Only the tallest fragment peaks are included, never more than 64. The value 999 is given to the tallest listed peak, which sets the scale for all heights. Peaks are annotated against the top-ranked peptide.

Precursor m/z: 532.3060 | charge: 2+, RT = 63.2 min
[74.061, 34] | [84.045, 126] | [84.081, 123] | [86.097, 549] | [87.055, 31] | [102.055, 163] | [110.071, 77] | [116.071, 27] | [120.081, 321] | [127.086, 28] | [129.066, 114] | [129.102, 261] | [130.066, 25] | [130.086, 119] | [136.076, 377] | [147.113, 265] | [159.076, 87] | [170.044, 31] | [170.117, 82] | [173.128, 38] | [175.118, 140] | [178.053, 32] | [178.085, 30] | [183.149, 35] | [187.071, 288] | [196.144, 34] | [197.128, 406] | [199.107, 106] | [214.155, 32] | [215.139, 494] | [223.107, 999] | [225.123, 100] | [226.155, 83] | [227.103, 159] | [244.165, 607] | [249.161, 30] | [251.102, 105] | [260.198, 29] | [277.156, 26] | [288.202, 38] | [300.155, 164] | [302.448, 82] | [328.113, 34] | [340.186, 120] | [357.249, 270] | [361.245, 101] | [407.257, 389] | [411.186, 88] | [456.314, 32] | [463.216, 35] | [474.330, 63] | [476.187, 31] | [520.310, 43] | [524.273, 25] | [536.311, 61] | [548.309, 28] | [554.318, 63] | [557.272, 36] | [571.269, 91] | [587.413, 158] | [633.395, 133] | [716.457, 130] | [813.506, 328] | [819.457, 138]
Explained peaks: 147.113 [y1 +K], 260.198 [y2 +L], 361.245 [y3 +T], 474.330 [y4 +L], 587.413 [y5 +I], 716.457 [y6 +E], 813.506 [y7 +P], 407.257 [y7++], 251.102 [b2 +SY], 129.102 [y1-H2O], 130.086 [y1-NH3], 456.314 [y4-H2O], 223.107 [a2], 340.186 [int(PEI)], 554.318 [int(PEILT)], 74.061 [imm. T], 84.045 [imm. E-H2O], 84.081 [imm. K-NH3], 86.097 [imm. L/I], 102.055 [imm. E], 136.076 [imm. Y]
Ranking:
1. SYPEILTLK: very high
PTMs: none
Share of listed intensity explained: 49%
Cleavages seen: 7 of 8
Source protein: Autotaxin (ENPP2, Q13822)
Protein positions: 845-853
Precursor neutral mass: 1062.597 Da
Order not shown by the fragments: S1-Y2

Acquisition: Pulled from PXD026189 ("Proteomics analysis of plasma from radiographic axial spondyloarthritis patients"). The material is from Homo sapiens. Conditions of this sample: material: depleted plasma; treatment: adalimumab; clinical group: axial spondyloarthritis, non-responder. The enzyme used for digestion was trypsin. MS instrument: Q Exactive HF.